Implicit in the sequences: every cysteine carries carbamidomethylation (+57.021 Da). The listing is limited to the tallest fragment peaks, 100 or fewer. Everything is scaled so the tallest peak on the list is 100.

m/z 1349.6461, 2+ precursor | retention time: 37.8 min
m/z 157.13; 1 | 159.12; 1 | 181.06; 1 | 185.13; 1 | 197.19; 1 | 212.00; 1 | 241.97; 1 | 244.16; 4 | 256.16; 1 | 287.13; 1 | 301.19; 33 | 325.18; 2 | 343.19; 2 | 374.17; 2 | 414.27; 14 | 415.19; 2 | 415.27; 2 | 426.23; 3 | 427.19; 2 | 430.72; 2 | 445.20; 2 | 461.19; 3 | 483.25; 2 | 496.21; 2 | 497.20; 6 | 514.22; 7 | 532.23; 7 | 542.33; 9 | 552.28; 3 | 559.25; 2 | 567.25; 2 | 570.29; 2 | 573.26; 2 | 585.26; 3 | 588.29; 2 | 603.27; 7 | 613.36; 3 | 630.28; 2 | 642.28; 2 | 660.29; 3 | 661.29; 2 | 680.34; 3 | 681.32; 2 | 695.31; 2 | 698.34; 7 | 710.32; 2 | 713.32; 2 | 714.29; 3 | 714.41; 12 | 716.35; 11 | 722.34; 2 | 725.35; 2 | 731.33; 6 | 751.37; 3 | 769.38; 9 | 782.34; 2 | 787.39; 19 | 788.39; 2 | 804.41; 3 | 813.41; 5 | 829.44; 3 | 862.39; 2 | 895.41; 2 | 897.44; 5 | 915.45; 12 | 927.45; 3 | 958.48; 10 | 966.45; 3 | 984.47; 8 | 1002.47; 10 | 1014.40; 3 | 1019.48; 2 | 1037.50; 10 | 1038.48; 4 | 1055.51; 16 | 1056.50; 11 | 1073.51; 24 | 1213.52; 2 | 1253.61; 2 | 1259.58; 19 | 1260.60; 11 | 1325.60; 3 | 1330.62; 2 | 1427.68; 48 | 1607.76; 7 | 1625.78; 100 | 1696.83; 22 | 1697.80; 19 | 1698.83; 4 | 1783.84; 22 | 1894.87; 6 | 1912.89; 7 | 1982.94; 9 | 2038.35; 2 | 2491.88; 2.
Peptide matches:
1. ALASTGSQAQSAPTPAWDEDTAQIGPK, very strong
Modified residues: none | Mass error: -3.9 ppm | Bond coverage: 21 of 26 | From protein: Zinc finger protein 692 (ZNF692, Q9BU19) | Position in protein: 291-317 | Species: Homo sapiens | Neutral mass: 2697.278 Da
Annotation: 157.13 [a2] | 185.13 [b2] | 244.16 [y2] | 256.16 [b3] | 287.13 [int SQA] | 301.19 [y3] | 325.18 [b4-H2O] | 343.19 [b4] | 374.17 [int TGSQ] | 414.27 [y4] | 415.19 [int SQAQ] | 426.23 [b5-H2O] | 483.25 [b6-H2O] | 542.33 [y5] | 570.29 [b7-H2O] | 588.29 [b7] | 613.36 [y6] | 698.34 [b8-H2O] | 714.41 [y7] | 716.35 [b8] | 769.38 [b9-H2O] | 787.39 [b9] | 829.44 [y8] | 897.44 [b10-H2O] | 915.45 [b10] | 958.48 [y9] | 984.47 [b11-H2O] | 1002.47 [b11] | 1055.51 [b12-H2O] | 1056.50 [b12-NH3] | 1073.51 [b12] | 1253.61 [b14-H2O] | 1259.58 [y11] | 1330.62 [y12] | 1427.68 [y13] | 1607.76 [b17-H2O] | 1625.78 [b17] | 1696.83 [y16] | 1783.84 [y17] | 1894.87 [y18-NH3] | 1982.94 [y19]

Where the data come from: Organism(s): Homo sapiens. MS2 fragmentation method: HCD.